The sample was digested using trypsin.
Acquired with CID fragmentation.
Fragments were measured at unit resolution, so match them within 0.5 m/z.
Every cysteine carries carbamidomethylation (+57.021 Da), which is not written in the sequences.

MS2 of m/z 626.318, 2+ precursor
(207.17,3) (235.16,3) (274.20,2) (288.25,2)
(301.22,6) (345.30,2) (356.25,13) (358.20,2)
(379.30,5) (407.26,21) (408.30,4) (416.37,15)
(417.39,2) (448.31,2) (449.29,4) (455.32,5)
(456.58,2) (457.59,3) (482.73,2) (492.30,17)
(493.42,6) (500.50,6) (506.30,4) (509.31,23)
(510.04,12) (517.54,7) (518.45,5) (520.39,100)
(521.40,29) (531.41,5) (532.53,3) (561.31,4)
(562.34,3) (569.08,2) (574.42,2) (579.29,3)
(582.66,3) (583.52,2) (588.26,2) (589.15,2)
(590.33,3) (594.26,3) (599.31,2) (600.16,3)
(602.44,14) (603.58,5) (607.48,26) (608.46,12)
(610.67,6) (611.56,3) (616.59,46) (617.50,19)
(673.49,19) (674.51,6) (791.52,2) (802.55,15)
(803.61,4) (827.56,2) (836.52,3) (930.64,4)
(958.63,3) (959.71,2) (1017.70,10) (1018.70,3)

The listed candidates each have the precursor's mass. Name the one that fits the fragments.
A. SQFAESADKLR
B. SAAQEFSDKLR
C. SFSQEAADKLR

Select C (SFSQEAADKLR).

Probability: 99%
Interpreted peaks:
* 207.17 = a2
* 235.16 = b2
* 288.25 = y2
* 416.37 = y3
* 417.39 = y3 13C
* 509.31 = y9^2
* 531.41 = y4
* 532.53 = y4 13C
* 561.31 = b5-H2O
* 579.29 = b5
* 602.44 = y5
* 603.58 = y5 13C
* 673.49 = y6
* 674.51 = y6 13C
* 802.55 = y7
* 803.61 = y7 13C
* 836.52 = b8
* 930.64 = y8
* 1017.70 = y9
* 1018.70 = y9 13C